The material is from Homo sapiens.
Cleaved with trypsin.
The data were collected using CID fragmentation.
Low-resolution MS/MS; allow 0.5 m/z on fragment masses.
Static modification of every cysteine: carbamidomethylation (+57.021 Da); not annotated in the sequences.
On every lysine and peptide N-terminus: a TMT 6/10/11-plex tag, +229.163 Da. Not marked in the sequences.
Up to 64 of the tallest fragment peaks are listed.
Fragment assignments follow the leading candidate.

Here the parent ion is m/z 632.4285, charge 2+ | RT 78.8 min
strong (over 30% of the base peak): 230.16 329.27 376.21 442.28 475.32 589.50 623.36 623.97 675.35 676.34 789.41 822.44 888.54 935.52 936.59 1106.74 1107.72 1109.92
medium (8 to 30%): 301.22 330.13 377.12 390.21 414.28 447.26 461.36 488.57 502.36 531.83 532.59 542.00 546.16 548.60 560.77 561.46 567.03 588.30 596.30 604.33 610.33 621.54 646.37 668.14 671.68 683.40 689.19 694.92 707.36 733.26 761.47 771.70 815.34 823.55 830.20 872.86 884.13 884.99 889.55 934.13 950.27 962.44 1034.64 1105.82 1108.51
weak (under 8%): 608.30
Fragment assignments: [(376.21, "y1+"), (475.32, "y2+"), (588.30, "y3+"), (675.35, "y4+"), (822.44, "y5+"), (935.52, "y6+"), (329.27, "b1+"), (442.28, "b2+"), (589.50, "b3+"), (789.41, "b5+"), (888.54, "b6+"), (301.22, "a1+"), (414.28, "a2+"), (761.47, "a5+"), (623.36, "p-H2O++"), (377.12, "y1+ M+1"), (823.55, "y5+ M+1"), (889.55, "b6+ M+1"), (936.59, "y6+ M+1")]
Leading candidate: VLFSLVK, secure, 99%
Calculated mass: 1262.8368 Da
Precursor mass error: +4.5 ppm
Share of listed intensity explained: 54%
Backbone bonds with an ion: 6 of 6
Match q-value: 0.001
Source protein: Cullin-7 (CUL7, Q14999)
Position in protein: 249-255
Neutral mass: 1262.842 Da